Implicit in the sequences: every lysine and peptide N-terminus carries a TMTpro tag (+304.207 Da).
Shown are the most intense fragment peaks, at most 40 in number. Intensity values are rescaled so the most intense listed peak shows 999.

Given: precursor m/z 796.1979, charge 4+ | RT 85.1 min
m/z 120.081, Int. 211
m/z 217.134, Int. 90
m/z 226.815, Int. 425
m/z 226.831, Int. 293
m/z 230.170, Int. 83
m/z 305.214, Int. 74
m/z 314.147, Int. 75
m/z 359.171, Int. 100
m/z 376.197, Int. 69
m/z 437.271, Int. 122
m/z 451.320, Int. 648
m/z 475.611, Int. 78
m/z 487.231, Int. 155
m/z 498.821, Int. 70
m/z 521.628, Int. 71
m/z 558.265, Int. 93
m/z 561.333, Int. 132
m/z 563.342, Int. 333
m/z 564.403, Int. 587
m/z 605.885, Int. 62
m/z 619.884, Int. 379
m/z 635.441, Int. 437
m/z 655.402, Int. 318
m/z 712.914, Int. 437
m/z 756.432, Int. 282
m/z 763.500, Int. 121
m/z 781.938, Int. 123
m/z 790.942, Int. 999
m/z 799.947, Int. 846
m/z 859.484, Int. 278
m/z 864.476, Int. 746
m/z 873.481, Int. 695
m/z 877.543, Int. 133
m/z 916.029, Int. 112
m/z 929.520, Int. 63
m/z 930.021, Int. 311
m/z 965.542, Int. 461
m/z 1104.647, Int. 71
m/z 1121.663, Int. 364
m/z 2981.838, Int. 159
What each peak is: [(451.320, "y1"), (564.403, "y2"), (635.441, "y3"), (763.500, "y4"), (877.543, "y5"), (1121.663, "y7"), (561.333, "y7 2+"), (498.821, "b4 2+"), (563.342, "b5 2+"), (619.884, "b6 2+"), (655.402, "b7 2+"), (712.914, "b8 2+"), (756.432, "b9 2+"), (799.947, "b10 2+"), (873.481, "b11 2+"), (930.021, "b12 2+"), (965.542, "b13 2+"), (790.942, "b10-H2O 2+"), (864.476, "b11-H2O 2+"), (314.147, "internal NQA"), (359.171, "internal PFN"), (487.231, "internal PFNQ"), (558.265, "internal PFNQA"), (120.081, "imm. F"), (305.214, "tag ion")]
Matches:
1. KTSAELADSSFIAMPFNQALK, very high, 99%
Molecular formula: C125[13C]21H236N28[15N]6O41S
Monoisotopic mass: 3180.7675 Da
Error: -1.6 ppm
Bond coverage: 16 of 20
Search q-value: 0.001
Protein match: EcxA zinc-binding domain-containing protein (Bd3137, Q6MIL8)
Protein positions: 968-988
Organism: Bdellovibrio bacteriovorus
Precursor neutral mass: 3180.762 Da
Termini: one end was not made by the enzyme
Residues the ladder does not order: K1-A4, P15-F16

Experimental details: Digest: trypsin. Source instrument: Orbitrap Fusion Lumos.